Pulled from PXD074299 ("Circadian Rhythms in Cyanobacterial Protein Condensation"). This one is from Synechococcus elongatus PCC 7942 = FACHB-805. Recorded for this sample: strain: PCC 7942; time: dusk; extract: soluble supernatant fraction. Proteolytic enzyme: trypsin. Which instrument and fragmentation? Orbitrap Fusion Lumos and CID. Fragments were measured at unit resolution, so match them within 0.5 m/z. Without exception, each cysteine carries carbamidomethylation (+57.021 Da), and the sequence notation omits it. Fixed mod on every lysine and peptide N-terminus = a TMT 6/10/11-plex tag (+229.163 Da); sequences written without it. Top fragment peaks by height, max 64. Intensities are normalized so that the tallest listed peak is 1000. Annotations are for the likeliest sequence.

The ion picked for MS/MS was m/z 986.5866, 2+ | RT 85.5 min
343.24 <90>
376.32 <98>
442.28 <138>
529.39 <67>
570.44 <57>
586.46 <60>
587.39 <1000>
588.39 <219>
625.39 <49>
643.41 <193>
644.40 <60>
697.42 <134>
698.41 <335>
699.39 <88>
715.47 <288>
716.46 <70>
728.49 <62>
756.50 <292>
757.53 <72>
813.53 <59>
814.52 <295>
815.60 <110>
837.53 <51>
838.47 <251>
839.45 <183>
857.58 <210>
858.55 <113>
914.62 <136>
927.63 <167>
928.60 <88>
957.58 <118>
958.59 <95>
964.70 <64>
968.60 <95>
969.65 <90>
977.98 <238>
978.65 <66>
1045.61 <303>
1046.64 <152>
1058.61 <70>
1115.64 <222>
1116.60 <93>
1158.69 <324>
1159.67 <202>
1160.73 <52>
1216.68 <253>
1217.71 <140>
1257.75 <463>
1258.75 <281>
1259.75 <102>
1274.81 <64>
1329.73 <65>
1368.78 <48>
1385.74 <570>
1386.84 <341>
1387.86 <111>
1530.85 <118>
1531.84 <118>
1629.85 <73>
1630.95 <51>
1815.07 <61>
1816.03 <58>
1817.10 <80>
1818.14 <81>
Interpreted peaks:
| m/z | ion |
|---|---|
| 343.24 | b1 |
| 376.32 | y1 |
| 442.28 | b2 |
| 529.39 | b3 |
| 570.44 | y3-NH3 |
| 587.39 | y3 |
| 588.39 | y3+i |
| 625.39 | b4-H2O |
| 643.41 | b4 |
| 644.40 | b4+i |
| 697.42 | y4-H2O |
| 698.41 | y4-NH3 |
| 699.39 | y4-NH3+i |
| 715.47 | y4 |
| 716.46 | y4+i |
| 728.49 | a5 |
| 756.50 | b5 |
| 757.53 | b5+i |
| 814.52 | y5 |
| 857.58 | b6 |
| 858.55 | b6+i |
| 914.62 | b7 |
| 927.63 | y6 |
| 928.60 | y6+i |
| 1045.61 | b8 |
| 1046.64 | b8+i |
| 1058.61 | y7 |
| 1115.64 | y8 |
| 1116.60 | y8+i |
| 1158.69 | b9 |
| 1159.67 | b9+i |
| 1216.68 | y9 |
| 1217.71 | y9+i |
| 1257.75 | b10 |
| 1258.75 | b10+i |
| 1329.73 | y10 |
| 1368.78 | b11-NH3 |
| 1385.74 | b11 |
| 1386.84 | b11+i |
| 1530.85 | y12 |
| 1531.84 | y12+i |
| 1629.85 | y13 |
| 1630.95 | y13+i |
Best hit: LVSNLTGMLVQPNK
Conf.: 99%
Modified residues: only the fixed ones
Elemental formula: C82[13C]8H156N20[15N]2O24S
Calculated mass: 1971.1593 Da
Precursor mass error: -0.3 ppm
Bond coverage: 12 of 13
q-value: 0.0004
Residues whose order the peaks leave open: P12-N13